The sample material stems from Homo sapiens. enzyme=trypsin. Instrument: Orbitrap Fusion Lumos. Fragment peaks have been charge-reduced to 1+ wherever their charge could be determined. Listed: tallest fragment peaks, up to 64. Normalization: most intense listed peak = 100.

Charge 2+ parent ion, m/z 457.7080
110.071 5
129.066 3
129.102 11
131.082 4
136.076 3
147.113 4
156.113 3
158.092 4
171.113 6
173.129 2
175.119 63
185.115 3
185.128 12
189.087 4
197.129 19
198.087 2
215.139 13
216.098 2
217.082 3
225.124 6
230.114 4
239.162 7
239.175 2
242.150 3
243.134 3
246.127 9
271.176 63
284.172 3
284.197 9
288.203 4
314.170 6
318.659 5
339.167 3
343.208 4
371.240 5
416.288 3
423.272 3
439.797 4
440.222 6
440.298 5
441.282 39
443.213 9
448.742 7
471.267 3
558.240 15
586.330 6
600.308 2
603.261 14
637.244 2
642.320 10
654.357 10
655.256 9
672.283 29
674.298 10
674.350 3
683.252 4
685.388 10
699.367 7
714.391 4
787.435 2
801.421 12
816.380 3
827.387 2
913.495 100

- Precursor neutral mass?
  First m/z − 1.00728, then × 2: 913.401 Da.

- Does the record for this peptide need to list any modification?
  Yes. Present: a heavy SILAC label on R7.

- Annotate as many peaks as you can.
  y1 (185.128), y2 (314.170), y3 (443.213), y4 (558.240), y5 (672.283), b2 (243.134), y5-NH3 (655.256), b2-H2O (225.124), b3-H2O (339.167), a2 (215.139)

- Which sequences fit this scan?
  ELNDEER[+10.0083], probability 99%

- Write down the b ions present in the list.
  b2.

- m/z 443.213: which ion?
  Assignment for m/z 443.213: y3, i.e. the last 3 residues (EER), charge 1+.

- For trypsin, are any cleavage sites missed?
  Missed sites: 0.

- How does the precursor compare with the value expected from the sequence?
  A theoretical m/z of 457.7081 puts the error at -0.2 ppm.